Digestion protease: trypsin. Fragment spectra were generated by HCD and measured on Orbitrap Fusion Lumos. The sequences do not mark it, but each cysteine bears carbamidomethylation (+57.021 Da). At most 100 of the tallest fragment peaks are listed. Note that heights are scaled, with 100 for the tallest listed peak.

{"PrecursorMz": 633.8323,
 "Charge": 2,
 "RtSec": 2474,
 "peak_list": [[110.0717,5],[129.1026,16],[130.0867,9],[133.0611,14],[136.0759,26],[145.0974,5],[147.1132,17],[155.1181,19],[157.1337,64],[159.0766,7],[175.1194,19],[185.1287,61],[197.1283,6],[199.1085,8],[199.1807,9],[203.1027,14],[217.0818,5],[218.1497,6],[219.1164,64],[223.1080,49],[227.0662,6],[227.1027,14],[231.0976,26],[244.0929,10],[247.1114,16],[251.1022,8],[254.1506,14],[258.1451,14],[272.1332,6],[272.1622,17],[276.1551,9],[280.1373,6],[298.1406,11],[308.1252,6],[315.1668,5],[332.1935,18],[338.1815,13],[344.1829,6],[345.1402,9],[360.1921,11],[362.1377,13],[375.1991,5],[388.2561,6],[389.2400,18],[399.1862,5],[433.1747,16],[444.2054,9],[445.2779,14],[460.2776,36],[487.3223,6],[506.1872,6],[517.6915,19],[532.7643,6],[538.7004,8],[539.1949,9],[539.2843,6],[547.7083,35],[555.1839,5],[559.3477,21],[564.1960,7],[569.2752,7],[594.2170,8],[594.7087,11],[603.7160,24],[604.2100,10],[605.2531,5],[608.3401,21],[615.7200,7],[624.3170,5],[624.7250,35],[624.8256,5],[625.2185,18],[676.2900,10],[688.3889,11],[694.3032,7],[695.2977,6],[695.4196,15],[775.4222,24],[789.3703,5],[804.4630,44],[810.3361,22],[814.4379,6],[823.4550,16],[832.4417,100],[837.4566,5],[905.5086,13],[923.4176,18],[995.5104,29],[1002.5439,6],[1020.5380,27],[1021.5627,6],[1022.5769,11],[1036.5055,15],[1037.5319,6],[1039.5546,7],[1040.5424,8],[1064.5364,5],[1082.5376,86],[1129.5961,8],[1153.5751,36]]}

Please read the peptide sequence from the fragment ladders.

The precursor appears at m/z 633.8323 with charge 2+; its neutral mass is 1265.650 Da.

From the C-terminus, the y series, with water plus one proton (19.018) as its origin:
y1 147.1132: +128.0954 = K
y2 276.1551: +129.0419 = E
y3 389.2400: +113.0849 = L/I
y4 460.2776: +71.0376 = A
y5 559.3477: +99.0701 = V
y6 688.3889: +129.0412 = E
y7 775.4222: +87.0333 = S
y8 832.4417: +57.0195 = G
y9 995.5104: +163.0687 = Y
y10 1082.5376: +87.0272 = S
y11 1153.5751: +71.0375 = A
Last y ion to MH+: 113.08 = L/I

b series, N-terminal residue first, counted from a proton (1.007):
b2 185.1287: +184.1214 = tentatively A + L/I, order unknown
b3 272.1622: +87.0335 = S

Peptide matched to the spectrum: IASYGSEVALEK, computed mass 1265.650 Da. Telling L from I takes more than these masses.

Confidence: secure
Fragment annotation: 129.1026 (y1-H2O), 130.0867 (y1-NH3), 136.0759 (immonium Y), 147.1132 (y1), 157.1337 (a2), 185.1287 (b2), 254.1506 (b3-H2O), 258.1451 (y2-H2O), 272.1622 (b3), 276.1551 (y2), 308.1252 (SYG internal), 389.2400 (y3), 460.2776 (y4), 532.7643 (y10-H2O^2), 559.3477 (y5), 624.8256 (precursor-H2O^2), 688.3889 (y6), 775.4222 (y7), 814.4379 (y8-H2O), 832.4417 (y8), 995.5104 (y9), 1064.5364 (y10-H2O), 1082.5376 (y10), 1153.5751 (y11)